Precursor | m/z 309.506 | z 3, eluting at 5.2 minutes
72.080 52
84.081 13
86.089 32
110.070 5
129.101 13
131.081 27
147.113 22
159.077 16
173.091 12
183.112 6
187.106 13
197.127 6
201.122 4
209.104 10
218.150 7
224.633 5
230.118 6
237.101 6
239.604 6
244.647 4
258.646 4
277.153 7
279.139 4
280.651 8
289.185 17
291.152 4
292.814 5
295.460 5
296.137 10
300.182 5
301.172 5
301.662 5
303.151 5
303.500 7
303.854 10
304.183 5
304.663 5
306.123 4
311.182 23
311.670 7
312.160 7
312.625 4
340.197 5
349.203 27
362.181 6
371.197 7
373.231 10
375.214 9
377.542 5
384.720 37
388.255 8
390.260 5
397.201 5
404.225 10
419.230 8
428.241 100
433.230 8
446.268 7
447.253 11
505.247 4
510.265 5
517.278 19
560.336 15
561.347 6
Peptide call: ASAHITAGAK (0.99)
Mods: none
From protein: Glyceraldehyde-3-phosphate dehydrogenase (gap, G4T2L6)
Residues: 109-118
Measured neutral mass: 925.496 Da
Matched peaks: 84.081 [Imm-K-NH3] | 110.070 [Imm-H] | 129.101 [y1-H2O] | 131.081 [a2] | 147.113 [y1] | 159.077 [b2] | 173.091 [int TA] | 201.122 [y2-NH3] | 209.104 [int AH] | 218.150 [y2] | 291.152 [b6²⁺] | 296.137 [int SAH] | 303.500 [p-H2O³⁺] | 340.197 [y7-H2O²⁺] | 349.203 [y7²⁺] | 384.720 [y8²⁺] | 419.230 [y9-H2O²⁺] | 428.241 [y9²⁺] | 447.253 [y5] | 560.336 [y6]

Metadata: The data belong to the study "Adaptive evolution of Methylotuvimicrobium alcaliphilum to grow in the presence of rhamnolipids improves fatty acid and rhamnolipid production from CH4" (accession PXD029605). The origin of the sample is Methylotuvimicrobium alcaliphilum 20Z. Sample details: material: cells; medium: Pi medium with methane. Enzyme: trypsin. MS/MS acquired on 6550 iFunnel Q-TOF LC/MS.